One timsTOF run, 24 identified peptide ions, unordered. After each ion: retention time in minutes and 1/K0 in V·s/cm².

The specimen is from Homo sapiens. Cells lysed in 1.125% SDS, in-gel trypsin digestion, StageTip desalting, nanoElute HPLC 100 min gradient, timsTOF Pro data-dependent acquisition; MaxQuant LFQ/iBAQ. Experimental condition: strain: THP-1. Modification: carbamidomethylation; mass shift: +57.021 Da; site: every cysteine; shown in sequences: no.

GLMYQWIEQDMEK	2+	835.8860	78.7	1.090
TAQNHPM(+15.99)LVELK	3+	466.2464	21.8	0.820
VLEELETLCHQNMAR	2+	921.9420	57.3	1.168
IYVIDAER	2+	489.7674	32.9	0.876
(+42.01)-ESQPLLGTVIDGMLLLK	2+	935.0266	95.3	1.158
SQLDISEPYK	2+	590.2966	36.2	0.904
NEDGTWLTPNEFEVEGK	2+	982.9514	71.6	1.120
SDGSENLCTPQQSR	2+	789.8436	12.5	0.968
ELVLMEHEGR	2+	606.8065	18.5	0.921
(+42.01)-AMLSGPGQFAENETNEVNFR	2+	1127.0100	73.2	1.225
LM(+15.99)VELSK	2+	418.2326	32.4	0.829
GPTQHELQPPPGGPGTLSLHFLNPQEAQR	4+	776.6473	67.9	0.890
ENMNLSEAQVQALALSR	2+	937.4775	70.2	1.144
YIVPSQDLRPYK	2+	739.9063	41.3	1.038
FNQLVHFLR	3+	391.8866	52.8	0.744
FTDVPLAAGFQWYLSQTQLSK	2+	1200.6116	91.3	1.290
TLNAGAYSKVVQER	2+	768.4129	30.7	1.107
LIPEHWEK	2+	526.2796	26.4	0.882
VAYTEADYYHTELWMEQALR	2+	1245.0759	80.9	1.351
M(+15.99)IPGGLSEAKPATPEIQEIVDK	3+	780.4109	64.6	0.933
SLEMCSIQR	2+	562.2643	28.1	0.884
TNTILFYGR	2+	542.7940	48.8	0.865
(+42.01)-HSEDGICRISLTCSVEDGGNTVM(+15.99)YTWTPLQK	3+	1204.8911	59.3	1.099
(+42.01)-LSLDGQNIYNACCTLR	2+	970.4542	70.7	1.120